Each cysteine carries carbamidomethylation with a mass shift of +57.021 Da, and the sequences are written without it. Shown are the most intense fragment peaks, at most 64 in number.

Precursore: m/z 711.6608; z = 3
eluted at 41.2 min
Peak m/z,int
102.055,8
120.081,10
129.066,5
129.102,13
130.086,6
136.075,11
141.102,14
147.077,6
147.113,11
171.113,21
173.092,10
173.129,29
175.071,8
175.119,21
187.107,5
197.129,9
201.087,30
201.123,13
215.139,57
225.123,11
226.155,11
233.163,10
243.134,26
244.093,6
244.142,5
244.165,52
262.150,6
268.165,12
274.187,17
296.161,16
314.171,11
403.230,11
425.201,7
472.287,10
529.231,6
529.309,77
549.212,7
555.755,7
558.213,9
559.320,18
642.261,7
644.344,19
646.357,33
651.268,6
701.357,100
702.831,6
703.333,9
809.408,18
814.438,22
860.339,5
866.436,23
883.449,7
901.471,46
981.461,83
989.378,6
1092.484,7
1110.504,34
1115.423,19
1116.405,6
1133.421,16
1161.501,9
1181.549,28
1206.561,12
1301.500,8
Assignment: SSSGSEHSTEGSVSLGDGPLSR
Estimated confidence: 99%
Mods: none | Molecular formula: C84H137N27O38 | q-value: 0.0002 | From protein: La-related protein 4 (Larp4, Q8BWW4) | Residues: 376-397
Annotated peaks:
175.119 y1+
262.150 y2+
472.287 y4+
529.309 y5+
701.357 y7+
814.438 y8+
901.471 y9+
175.071 b2+
860.339 b9+
989.378 b10+
244.142 y2-H2O+
244.093 b3-H2O+
1115.423 b12-H2O+
558.213 b12-H2O++
651.268 b14-H2O++
147.077 a2+
268.165 internal GPL
102.055 Imm-E

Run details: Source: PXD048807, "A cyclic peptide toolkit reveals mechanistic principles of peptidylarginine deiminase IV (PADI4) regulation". Taxon: Mus musculus. The digestion used trypsin. Instrument: Q Exactive (fragmentation by HCD).